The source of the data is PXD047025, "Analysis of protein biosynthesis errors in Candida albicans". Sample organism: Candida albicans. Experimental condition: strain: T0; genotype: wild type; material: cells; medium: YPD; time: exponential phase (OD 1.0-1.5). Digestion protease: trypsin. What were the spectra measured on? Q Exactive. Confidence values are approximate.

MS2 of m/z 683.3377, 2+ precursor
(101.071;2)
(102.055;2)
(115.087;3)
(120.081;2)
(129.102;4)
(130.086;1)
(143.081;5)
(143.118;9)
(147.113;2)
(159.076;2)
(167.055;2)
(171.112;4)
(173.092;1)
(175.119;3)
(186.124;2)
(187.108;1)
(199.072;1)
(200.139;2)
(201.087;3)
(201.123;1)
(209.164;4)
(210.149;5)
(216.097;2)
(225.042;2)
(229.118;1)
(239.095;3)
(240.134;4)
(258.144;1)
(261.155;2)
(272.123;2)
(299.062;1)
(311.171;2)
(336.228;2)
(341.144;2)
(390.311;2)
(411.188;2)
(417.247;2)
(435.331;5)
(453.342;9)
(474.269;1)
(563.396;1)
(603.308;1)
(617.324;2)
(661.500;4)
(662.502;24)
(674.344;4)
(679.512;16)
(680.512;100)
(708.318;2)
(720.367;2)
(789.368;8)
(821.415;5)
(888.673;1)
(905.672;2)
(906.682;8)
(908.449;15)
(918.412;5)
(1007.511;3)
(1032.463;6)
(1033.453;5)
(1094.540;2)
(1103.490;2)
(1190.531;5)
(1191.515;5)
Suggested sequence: AAESVSTSQMQVK
Confidence: high
Alternative assignments: none
Mods: none
Elemental formula: C55H96N16O22S
Share of listed intensity explained: 15%
Protein match: Eukaryotic translation initiation factor 2 subunit alpha (SUI2, Q5AAU7)
Protein positions: 207-219
Taxon: Candida albicans
Order not fixed by the main ion series: S8-V12
Assigned peaks: 101.071 (imm Q), 102.055 (imm E), 115.087 (a2), 129.102 (y1-18), 130.086 (y1-17), 143.081 (b2), 147.113 (y1), 272.123 (b3), 341.144 (b4-18), 720.367 (y6), 821.415 (y7), 908.449 (y8), 1007.511 (y9), 1094.540 (y10)